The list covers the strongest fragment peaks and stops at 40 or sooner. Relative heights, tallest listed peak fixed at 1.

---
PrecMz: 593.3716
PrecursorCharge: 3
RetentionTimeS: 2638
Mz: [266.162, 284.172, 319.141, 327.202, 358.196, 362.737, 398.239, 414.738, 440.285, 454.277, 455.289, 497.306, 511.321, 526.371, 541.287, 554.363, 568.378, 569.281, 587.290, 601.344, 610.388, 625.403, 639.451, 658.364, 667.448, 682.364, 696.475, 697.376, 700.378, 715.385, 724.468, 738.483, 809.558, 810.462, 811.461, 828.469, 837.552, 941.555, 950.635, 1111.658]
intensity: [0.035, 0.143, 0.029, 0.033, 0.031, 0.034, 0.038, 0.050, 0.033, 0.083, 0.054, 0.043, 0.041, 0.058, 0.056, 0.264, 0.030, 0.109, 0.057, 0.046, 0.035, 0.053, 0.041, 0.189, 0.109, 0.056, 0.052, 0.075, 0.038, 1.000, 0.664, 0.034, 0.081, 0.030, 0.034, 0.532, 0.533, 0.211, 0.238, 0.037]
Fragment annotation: 715.39: y7, 724.47: b8, 837.55: b9, 828.47: y8, 554.36: b6, 950.64: b10, 941.56: y9, 658.36: y6, 284.17: y2, 667.45: b7, 454.28: y4, 809.56: a9, 526.37: a6, 696.48: a8, 414.74: y8++, 601.34: y5, 639.45: a7, 1111.66: y11, 266.16: y2-H2O, 362.74: b8++, 327.20: internal VVAG, 358.20: y7++, 319.14: internal GGFG
Peptide: KVVAGVLGILLGGFGIHK
Estimated confidence: high, 99%
Mods: none
Molecular formula: C85H144N22O19
Calculated monoisotopic mass: 1777.0978 Da
Error: -2.7 ppm
Backbone bonds with an ion: 10 of 17
Observed mass: 1777.093 Da

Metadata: The material is from Flavobacterium sp. F52. Recorded for this sample: strain: DSM2064 (UW101); material: whole cells; medium: minimal A medium with glucose. Digestion enzyme: trypsin. Instrument for these spectra: Orbitrap Fusion.